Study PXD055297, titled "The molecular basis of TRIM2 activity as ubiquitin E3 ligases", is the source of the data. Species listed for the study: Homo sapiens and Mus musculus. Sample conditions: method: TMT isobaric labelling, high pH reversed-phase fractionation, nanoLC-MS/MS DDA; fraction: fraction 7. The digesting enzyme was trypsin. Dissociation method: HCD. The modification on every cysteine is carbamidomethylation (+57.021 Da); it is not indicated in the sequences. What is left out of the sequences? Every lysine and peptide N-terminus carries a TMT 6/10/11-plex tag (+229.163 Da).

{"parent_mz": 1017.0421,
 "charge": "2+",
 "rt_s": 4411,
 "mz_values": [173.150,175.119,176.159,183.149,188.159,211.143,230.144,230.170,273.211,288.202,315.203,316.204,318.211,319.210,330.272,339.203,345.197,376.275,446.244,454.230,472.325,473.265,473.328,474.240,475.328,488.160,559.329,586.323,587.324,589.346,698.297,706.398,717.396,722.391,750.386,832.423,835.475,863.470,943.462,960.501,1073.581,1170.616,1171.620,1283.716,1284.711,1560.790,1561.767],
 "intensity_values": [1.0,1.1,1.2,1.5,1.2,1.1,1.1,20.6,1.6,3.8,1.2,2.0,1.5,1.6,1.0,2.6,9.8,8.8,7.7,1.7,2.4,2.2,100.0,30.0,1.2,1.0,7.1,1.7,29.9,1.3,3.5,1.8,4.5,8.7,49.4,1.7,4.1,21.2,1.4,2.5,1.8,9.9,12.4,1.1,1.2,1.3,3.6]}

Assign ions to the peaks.
376.275 = y1, 473.328 = y2, 717.396 = y4, 832.423 = y5, 1073.581 = y7, 1170.616 = y8, 1283.716 = y9, 345.197 = b1, 474.240 = b2, 587.324 = b3, 750.386 = b4, 863.470 = b5, 943.462 = y6-NH3, 446.244 = a2, 559.329 = a3, 722.391 = a4, 835.475 = a5, 183.149 = internal-IP-CO, 211.143 = internal-IP, 339.203 = internal-PLQ, 454.230 = internal-PLQD, 488.160 = internal-QDED, 698.297 = internal-PLQDED, 230.170 = intact tag, 1171.620 = y8 13C, 1284.711 = y9 13C

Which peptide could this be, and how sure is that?
#1 DEIYIPLQDEDPK | almost certain

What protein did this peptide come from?
HECT domain E3 ubiquitin protein ligase 4 (Hectd4, E9Q2E4, Mus musculus), residues 3431 to 3443.